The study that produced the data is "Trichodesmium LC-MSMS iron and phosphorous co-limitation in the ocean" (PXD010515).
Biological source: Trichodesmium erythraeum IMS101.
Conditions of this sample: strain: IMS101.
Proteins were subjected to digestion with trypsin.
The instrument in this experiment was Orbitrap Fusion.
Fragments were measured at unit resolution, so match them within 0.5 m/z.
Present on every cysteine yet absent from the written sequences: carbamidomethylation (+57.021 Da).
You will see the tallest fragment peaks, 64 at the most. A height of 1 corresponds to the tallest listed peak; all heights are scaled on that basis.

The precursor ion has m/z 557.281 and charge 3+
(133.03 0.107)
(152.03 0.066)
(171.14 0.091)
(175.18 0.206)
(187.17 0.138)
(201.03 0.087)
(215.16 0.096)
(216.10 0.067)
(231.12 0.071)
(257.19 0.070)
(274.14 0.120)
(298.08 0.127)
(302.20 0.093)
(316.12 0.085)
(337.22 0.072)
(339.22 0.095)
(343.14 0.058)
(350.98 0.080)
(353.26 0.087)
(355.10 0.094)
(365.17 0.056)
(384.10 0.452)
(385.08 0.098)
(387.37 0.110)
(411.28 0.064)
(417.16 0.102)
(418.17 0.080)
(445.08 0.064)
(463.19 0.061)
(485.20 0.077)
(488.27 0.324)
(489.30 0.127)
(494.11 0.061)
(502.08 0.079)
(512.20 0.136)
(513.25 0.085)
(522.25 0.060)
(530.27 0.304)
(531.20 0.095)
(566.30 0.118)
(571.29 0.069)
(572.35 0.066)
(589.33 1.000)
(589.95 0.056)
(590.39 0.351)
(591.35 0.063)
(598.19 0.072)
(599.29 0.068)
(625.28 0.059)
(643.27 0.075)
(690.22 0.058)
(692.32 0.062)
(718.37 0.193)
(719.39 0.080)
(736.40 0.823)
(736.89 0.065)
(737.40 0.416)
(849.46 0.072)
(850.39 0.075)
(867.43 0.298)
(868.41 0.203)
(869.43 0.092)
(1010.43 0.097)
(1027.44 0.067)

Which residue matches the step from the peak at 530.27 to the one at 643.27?
Gap 113.00: leucine or isoleucine (L/I), residue mass 113.08.

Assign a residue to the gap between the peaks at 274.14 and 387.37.
gap=113.23; residue=leucine or isoleucine (L/I); residue mass=113.08

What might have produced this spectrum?
1. LTEADICMFTTLVR (99%)

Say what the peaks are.
y1+ (175.18); a2+ (187.17); b2+ (215.16); y2-NH3+ (257.19); y2+ (274.14); a3+ (316.12); y3+ (387.37); y4+ (488.27); y4+ iso1 (489.30); b5-H2O+ (512.20); b5+ (530.27); b5+ iso1 (531.20); y5+ (589.33); b6-H2O+ (625.28); b6+ (643.27); y6-H2O+ (718.37); y6+ (736.40); y7-H2O+ (849.46); y7-NH3+ (850.39); y7+ (867.43); y7+ iso1 (868.41); y8-NH3+ (1010.43); y8+ (1027.44)

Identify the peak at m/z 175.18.
Peak m/z 175.18 -> y1+: the last residue (R), charge 1+.